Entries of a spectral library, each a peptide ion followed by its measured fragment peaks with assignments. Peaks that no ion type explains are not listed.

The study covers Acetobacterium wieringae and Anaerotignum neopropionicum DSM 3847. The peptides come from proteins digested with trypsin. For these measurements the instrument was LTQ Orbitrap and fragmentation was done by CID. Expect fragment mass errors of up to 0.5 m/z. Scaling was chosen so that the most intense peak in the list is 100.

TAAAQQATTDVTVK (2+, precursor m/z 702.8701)
244.10 7 b3
246.11 6 y2
287.16 4 a4
297.09 5 b4-H2O
315.21 7 b4
347.35 29 y3
425.21 13 b5-H2O
443.33 10 b5
446.49 11 y4
536.91 15 y10-H2O++
545.96 10 y10++
561.29 18 y5
571.25 20 b6
581.34 10 y11++
616.90 39 y12++
624.19 20 b7-H2O
642.50 18 b7
662.46 28 y6
694.08 45 parent-H2O++
743.31 6 b8
763.35 80 y7
826.27 8 b9-H2O
834.42 100 y8
844.37 6 b9
944.43 12 y9-H2O
959.26 13 b10
962.42 94 y9
1040.41 16 b11-H2O
1058.39 28 b11
1073.45 9 y10-NH3
1090.42 48 y10
1141.43 7 b12-H2O
1159.45 10 b12
1161.74 12 y11
1232.52 7 y12
1258.58 21 b13
Certainty: 99%

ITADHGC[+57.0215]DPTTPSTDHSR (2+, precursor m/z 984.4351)
399.28 7 y3
538.20 7 b5
755.18 4 b7
775.34 13 y14-H2O++
784.40 29 y14++
799.48 33 y7
852.50 21 b8-H2O
870.33 88 b8
871.24 13 b8 isotope
900.54 5 y8
975.61 9 parent-H2O++
1080.51 20 y10-H2O
1098.52 100 y10
1099.55 14 y10 isotope
1151.41 8 b11-H2O
1195.57 4 y11-H2O
1213.75 5 y11
1430.61 8 y13
1436.57 5 b14-H2O
Certainty: 99%

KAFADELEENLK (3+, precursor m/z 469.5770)
331.73 7 b6++
373.34 31 y6++
388.17 14 b7++
452.56 38 b8++
503.48 36 y4
632.38 100 y5
662.35 84 b6
745.39 14 y6
775.38 7 b7
Certainty: 99%